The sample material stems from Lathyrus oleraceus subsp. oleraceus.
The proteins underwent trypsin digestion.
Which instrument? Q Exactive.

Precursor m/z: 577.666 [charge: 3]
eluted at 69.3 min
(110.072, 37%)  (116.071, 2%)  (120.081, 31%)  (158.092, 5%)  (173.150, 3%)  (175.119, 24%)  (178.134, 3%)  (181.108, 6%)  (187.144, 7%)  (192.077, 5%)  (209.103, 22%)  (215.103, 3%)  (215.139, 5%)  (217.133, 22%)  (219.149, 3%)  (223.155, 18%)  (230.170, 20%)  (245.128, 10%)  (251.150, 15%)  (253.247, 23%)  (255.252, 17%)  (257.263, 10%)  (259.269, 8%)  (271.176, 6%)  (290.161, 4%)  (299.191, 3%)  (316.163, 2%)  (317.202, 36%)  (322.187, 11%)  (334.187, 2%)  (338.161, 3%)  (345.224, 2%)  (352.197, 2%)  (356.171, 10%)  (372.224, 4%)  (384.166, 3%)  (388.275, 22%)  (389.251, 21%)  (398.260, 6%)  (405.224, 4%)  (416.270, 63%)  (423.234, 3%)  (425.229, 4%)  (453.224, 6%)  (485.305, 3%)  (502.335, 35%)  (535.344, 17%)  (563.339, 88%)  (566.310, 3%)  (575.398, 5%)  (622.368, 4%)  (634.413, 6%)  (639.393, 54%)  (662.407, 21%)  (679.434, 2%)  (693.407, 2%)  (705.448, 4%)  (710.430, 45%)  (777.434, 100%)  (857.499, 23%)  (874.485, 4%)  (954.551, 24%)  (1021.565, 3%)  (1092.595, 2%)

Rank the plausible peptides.
[+229.1629]-SVFVDPFAHITLR
ID confidence: 0.99
Also possible: none

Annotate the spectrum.
175.119 = y1; 389.251 = y3; 502.335 = y4; 639.393 = y5; 710.430 = y6; 857.499 = y7; 954.551 = y8; 317.202 = b1; 416.270 = b2; 563.339 = b3; 662.407 = b4; 777.434 = b5; 874.485 = b6; 1092.595 = b8; 158.092 = y1-NH3; 271.176 = y2-NH3; 372.224 = y3-NH3; 485.305 = y4-NH3; 622.368 = y5-NH3; 693.407 = y6-NH3; 398.260 = b2-H2O; 388.275 = a2; 535.344 = a3; 634.413 = a4; 181.108 = int. AH-CO; 187.144 = int. IT-CO; 209.103 = int. AH; 215.103 = int. VD; 215.139 = int. IT; 217.133 = int. PF-CO; 223.155 = int. HI-CO; 245.128 = int. PF; 251.150 = int. HI; 316.163 = int. PFA; 322.187 = int. AHI; 334.187 = int. HIT-H2O; 352.197 = int. HIT; 356.171 = int. FAH; 423.234 = int. AHIT; 453.224 = int. PFAH; 566.310 = int. PFAHI; 110.072 = imm. H; 120.081 = imm. F; 230.170 = intact tag

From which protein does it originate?
lactoylglutathione lyase (KIW84_040171, A0A9D5AMM0, Pisum sativum), residues 141 to 153.

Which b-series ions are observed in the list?
b1, b2, b3, b4, b5, b6 and b8.

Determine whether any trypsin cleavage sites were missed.
No site was missed.

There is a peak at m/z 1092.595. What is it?
The signal at m/z 1092.595 corresponds to b8, namely the first 8 residues (SVFVDPFA), charge 1+.